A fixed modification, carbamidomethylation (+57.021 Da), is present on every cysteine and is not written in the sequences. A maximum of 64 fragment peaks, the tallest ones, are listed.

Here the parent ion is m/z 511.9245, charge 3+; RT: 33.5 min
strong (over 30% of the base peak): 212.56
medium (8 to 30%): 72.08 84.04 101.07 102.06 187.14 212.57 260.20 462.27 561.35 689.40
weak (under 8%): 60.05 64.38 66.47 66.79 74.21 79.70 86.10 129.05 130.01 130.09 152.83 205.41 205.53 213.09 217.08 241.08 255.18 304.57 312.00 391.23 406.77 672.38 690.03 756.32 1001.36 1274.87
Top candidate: EESKGNEAQVAMIK
Posterior probability: 90%
Mods: none
Bond coverage: 5 of 13
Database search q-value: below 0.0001
From protein: Protein BMH2 (CNAG_05235, J9VS17)
Position in protein: 70-83
Protein's organism: Cryptococcus neoformans
Precursor neutral mass: 1532.752 Da
Peaks accounted for: 260.20 y2, 391.23 y3, 462.27 y4, 561.35 y5, 689.40 y6, 130.09 y1-NH3, 672.38 y6-NH3, 241.08 b2-H2O, 756.32 b7-H2O, 102.06 a1, 60.05 imm. S, 72.08 imm. V, 84.04 imm. E-H2O, 86.10 imm. L/I, 101.07 imm. Q

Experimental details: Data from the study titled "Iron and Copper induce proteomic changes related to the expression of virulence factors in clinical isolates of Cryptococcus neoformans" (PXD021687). Source organism: Cryptococcus neoformans VNI. Experimental condition: strain: clinical isolate 2807 (VNI); material: cytoplasmic protein extract of yeast cells; medium: minimal medium. The digestion used trypsin. Note that the instrument was Q Exactive HF.